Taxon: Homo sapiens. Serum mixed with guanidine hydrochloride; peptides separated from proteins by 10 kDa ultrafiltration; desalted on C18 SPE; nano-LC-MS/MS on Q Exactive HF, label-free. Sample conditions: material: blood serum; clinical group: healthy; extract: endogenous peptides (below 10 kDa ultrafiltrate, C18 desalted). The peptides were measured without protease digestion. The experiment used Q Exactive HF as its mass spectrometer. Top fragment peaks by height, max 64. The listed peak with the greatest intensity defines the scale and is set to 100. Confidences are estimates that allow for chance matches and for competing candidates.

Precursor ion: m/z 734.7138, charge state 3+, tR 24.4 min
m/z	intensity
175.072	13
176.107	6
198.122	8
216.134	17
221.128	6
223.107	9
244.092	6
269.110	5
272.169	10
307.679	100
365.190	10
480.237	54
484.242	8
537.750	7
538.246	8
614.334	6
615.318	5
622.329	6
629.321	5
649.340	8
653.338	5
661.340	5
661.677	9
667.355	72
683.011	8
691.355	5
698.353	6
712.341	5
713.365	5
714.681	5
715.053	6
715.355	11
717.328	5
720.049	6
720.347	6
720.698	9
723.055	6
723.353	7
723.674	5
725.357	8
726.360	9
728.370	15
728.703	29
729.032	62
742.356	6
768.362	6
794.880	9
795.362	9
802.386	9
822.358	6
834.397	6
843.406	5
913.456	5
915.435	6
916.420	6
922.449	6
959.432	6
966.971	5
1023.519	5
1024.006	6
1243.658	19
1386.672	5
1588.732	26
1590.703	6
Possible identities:
* SDASKKRLIEDTEDWRPR (good, 90%)
Calculated monoisotopic mass: 2201.1189 Da
Matched intensity: 59%
Bond coverage: 7 of 17
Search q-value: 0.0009
Organism: Homo sapiens
Neutral mass: 2201.120 Da
Order taken from the database: S1-D2, A3-R7, L8-E10, T12-E13, W15-R16, P17-R18
Peak annotations: 272.169 y2 | 307.679 y4^2 | 365.190 y5^2 | 480.237 y7^2 | 537.750 y8^2 | 715.355 y11^2 | 667.355 y16^3 | 1243.658 b11 | 622.329 b11^2 | 794.880 b14^2 | 712.341 y5-NH3 | 728.370 b13-H2O^2 | 175.072 a2 | 728.703 precursor-H2O^3 | 729.032 precursor-NH3^3 | 198.122 internal-SK-H2O | 216.134 internal-SK